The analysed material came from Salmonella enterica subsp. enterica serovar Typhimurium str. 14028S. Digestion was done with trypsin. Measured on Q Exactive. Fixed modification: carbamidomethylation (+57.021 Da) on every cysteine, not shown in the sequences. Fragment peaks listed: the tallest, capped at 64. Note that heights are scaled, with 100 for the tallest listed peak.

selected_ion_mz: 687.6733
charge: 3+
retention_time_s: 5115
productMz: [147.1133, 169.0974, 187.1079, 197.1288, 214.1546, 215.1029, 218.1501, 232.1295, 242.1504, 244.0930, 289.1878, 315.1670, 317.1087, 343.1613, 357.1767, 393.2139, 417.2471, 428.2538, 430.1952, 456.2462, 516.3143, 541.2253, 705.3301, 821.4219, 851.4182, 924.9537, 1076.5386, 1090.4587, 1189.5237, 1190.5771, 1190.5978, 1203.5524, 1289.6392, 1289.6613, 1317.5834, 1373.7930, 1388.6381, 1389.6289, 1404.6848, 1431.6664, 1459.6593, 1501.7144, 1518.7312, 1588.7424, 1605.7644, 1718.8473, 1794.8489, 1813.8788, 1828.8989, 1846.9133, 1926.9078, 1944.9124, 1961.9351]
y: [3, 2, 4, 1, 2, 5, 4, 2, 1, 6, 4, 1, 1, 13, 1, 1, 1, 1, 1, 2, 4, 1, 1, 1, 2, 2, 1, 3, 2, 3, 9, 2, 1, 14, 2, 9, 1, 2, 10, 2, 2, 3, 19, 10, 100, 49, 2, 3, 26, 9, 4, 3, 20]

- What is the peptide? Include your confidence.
  VDQLSNDVNAMRSDVQAAK [99%]

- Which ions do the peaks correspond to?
  y1 = 147.1133, a2 = 187.1079, int. QL-CO = 214.1546, b2 = 215.1029, y2 = 218.1501, int. QL = 242.1504, int. DQ = 244.0930, y3 = 289.1878, a3 = 315.1670, int. SND = 317.1087, b3 = 343.1613, int. DQL = 357.1767, y4 = 417.2471, a4 = 428.2538, int. LSND = 430.1952, b4 = 456.2462, y5 = 516.3143, y16-NH3++ = 851.4182, y11 = 1190.5978, y12 = 1289.6613, y13 = 1404.6848, y14-NH3 = 1501.7144, y14 = 1518.7312, y15-NH3 = 1588.7424, y15 = 1605.7644, y16 = 1718.8473, y17-H2O = 1828.8989, y17 = 1846.9133, y18-NH3 = 1944.9124, y18 = 1961.9351

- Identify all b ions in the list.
  b2, b3 and b4.

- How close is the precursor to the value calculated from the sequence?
  We calculate m/z 687.6725, so the error is +1.2 ppm.

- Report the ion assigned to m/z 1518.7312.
  You are looking at y14 at m/z 1518.7312, which corresponds to the last 14 residues (NDVNAMRSDVQAAK), charge 1+.

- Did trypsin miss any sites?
  The count is 1, after R12.